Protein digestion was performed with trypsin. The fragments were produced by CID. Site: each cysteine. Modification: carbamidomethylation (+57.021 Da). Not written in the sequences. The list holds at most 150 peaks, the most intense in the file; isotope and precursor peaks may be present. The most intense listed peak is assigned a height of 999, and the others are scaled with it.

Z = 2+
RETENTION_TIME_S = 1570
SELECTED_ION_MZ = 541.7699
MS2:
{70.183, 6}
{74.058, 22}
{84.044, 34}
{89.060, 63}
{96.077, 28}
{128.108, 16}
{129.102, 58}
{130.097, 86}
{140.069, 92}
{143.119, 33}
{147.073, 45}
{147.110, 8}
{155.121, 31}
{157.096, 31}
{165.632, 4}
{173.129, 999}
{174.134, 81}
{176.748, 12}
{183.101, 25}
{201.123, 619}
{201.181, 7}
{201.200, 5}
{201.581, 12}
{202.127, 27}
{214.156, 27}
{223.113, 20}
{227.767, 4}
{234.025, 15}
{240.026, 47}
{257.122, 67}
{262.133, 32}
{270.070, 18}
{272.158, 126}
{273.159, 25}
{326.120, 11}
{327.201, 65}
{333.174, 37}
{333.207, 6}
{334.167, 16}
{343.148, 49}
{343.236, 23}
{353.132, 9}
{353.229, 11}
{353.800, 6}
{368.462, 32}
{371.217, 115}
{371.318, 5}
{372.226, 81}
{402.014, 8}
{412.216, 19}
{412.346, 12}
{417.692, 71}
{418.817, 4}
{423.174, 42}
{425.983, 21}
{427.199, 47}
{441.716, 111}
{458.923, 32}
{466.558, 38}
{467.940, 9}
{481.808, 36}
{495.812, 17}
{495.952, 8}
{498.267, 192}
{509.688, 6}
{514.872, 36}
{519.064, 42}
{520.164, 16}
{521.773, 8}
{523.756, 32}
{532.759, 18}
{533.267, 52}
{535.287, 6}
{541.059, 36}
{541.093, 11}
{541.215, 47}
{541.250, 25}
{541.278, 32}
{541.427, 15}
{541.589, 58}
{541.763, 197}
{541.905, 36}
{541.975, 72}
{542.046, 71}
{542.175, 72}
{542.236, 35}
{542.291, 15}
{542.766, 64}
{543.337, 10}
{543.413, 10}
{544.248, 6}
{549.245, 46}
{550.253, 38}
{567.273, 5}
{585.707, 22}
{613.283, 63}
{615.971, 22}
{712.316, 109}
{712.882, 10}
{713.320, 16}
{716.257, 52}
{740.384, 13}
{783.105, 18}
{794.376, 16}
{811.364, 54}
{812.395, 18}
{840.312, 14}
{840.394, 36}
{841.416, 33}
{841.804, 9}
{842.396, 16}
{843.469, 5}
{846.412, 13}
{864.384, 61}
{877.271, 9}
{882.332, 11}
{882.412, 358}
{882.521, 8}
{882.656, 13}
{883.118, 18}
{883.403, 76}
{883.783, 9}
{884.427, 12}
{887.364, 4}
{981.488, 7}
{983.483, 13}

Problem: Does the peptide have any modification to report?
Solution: No, there is none to report.

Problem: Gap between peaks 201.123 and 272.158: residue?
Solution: Gap: 71.035 | Match: alanine (A) | Residue mass: 71.037

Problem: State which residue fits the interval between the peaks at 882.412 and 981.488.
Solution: Measured gap 99.076 versus residue mass 99.068: a match to valine (V).

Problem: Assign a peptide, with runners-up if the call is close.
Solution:
1) TVAVYSEADK 95%

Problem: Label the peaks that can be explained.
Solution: a2 (173.129); b2 (201.123); y8 (882.412); b3 (272.158); y8^2+ (441.716); y6 (712.316); a2 iso1 (174.134); y1-H2O (129.102); y7 (811.364); y5 (549.245); y3 (333.174); immonium E-H2O (84.044); y2 (262.133); b3 iso1 (273.159); p-H2O^2+ (532.759); y6 iso1 (713.320); y1 (147.110); y9 (981.488)

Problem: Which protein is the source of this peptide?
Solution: Propionyl-CoA carboxylase, biotin carboxylase and biotin-carboxyl carrier subunit (pccA, I3R7G3), residues 28 to 37.

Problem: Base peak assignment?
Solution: m/z 173.129 represents a2, namely the first 2 residues (TV), charge 1+, minus CO.

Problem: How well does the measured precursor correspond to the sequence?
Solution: The error is -3.6 ppm, given a calculated m/z of 541.7719.